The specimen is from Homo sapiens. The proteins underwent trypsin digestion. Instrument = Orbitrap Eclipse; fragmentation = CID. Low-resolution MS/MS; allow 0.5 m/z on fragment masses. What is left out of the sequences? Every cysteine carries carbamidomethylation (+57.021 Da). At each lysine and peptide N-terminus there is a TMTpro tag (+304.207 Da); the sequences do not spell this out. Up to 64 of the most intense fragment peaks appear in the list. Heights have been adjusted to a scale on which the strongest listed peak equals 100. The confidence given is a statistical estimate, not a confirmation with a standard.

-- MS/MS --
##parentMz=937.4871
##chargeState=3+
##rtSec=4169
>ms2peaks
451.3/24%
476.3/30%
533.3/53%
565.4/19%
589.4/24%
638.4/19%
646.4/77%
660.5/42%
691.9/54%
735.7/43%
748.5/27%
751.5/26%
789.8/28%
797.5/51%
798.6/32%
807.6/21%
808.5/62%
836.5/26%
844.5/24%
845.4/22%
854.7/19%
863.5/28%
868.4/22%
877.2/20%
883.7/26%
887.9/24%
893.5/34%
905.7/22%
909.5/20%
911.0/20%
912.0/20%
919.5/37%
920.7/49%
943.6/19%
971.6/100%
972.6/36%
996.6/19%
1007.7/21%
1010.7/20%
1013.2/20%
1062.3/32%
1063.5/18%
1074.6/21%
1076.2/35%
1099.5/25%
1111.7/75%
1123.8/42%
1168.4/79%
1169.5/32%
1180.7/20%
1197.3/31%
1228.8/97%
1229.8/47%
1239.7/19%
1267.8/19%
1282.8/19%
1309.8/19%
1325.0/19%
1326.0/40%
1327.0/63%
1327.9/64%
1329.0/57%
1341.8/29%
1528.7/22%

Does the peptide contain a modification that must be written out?
No reportable modification.

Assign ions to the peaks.
476.3 y4, 589.4 y5, 638.4 b3, 660.5 y6, 751.5 b4, 797.5 y7, 798.6 y7+i, 808.5 b5, 868.4 y8, 920.7 y16(2+), 943.6 a6, 971.6 b6, 972.6 b6+i, 996.6 y9, 1007.7 b15(2+), 1076.2 b16(2+), 1111.7 y10 or b17(2+), 1168.4 b18(2+), 1197.3 y21(2+), 1239.7 y11, 1282.8 b9, 1309.8 b21-H2O(2+), 1528.7 y13

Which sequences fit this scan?
LGYLGYPTLCEQDQAHAITVTR (99%)

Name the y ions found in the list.
y4, y5, y6, y7, y8, y9, y11, y13, y16 and y21.

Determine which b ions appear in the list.
b3, b4, b5, b6, b9, b15, b16 and b18.

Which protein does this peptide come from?
Mitochondrial Rho GTPase 2 (RHOT2, Q8IXI1), residues 380 to 401.